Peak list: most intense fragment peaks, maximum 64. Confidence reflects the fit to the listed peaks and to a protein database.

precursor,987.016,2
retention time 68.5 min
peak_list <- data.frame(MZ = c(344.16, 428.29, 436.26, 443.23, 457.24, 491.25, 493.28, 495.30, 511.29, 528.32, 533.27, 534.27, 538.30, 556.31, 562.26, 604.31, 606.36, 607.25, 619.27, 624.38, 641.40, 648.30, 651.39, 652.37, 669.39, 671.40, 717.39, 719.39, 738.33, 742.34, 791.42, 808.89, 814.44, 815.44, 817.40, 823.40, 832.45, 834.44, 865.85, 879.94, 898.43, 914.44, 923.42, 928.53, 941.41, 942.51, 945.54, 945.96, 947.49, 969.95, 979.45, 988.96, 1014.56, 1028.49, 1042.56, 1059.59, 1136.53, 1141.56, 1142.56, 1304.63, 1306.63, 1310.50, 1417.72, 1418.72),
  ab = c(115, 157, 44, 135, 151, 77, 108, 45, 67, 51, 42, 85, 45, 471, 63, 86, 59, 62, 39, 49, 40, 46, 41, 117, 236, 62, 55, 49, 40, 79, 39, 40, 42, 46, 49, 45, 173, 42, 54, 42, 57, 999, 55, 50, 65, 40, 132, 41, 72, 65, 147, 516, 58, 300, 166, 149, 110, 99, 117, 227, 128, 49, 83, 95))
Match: ITNQVIYLNPPIEEC[+71.0371]R
How sure: very strong, 99%
Elemental formula: C87H141N23O27S
Theoretical neutral mass: 1972.0088 Da
Share of listed intensity explained: 58%
Bonds covered: 9 of 15
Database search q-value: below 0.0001
Source protein: Cytoplasmic dynein 1 heavy chain 1 (DYNC1H1, Q14204)
Peaks accounted for:
  607.25 y4
  817.40 y6
  914.44 y7
  1028.49 y8
  1141.56 y9
  1304.63 y10
  1417.72 y11
  879.94 y14++
  457.24 b4
  556.31 b5
  669.39 b6
  832.45 b7
  945.54 b8
  1059.59 b9
  538.30 b5-H2O
  651.39 b6-H2O
  652.37 b6-NH3
  814.44 b7-H2O
  815.44 b7-NH3
  928.53 b8-NH3
  1042.56 b9-NH3
  528.32 a5
  641.40 a6
  443.23 int. TNQV
  1142.56 y9 isotope
  1418.72 y11 isotope

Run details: The analysed material came from Homo sapiens. Recorded for this sample: material: cerebral cortex; clinical group: Alzheimer disease; extract: sarkosyl-insoluble fraction. The peptides come from proteins digested with trypsin. Which instrument? timsTOF Pro.